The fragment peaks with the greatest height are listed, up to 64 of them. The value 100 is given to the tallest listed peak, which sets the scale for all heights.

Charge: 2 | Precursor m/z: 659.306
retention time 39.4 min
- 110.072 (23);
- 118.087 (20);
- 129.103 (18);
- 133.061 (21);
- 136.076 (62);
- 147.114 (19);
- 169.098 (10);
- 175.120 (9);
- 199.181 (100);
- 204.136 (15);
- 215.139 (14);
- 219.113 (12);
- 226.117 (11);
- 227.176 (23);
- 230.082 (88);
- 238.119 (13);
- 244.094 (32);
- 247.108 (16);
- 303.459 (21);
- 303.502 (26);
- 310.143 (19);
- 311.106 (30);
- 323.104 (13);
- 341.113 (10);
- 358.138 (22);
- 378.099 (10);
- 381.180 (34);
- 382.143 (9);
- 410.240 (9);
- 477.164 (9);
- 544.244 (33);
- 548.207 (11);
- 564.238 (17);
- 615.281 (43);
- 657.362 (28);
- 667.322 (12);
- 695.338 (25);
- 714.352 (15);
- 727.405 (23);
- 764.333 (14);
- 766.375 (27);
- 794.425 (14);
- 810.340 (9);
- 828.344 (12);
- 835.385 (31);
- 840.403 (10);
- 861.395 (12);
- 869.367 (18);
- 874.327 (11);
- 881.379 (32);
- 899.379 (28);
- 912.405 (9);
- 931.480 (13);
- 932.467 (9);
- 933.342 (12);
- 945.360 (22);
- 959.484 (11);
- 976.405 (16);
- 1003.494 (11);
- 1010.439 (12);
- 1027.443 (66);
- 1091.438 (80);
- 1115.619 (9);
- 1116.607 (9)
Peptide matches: {"LIDDM[+15.9949]VAYAM[+31.9898]K": 0.90}
Mods: oxidation on M5 and dioxidation on M10
Chemical formula: C56H92N12O20S2
Calculated monoisotopic mass: 1316.5992 Da
Explained intensity: 39%
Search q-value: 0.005
Neutral mass: 1316.597 Da
Interpreted peaks: 199.18 -> a2, 1091.44 -> y9, 1027.44 -> y9-CH4SO, 136.08 -> Y immonium, 615.28 -> y5, 381.18 -> y3, 544.24 -> y4, 227.18 -> b2, 147.11 -> y1, 310.14 -> y2, 129.10 -> y1-H2O, 976.41 -> y8, 714.35 -> y6, 861.40 -> y7, 378.10 -> internal DDM[+15.9949], 477.16 -> internal DDM[+15.9949]V

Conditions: The sample was prepared from Drosophila melanogaster. The digest was prepared with trypsin. Precursors were fragmented using HCD; instrument: Q Exactive HF.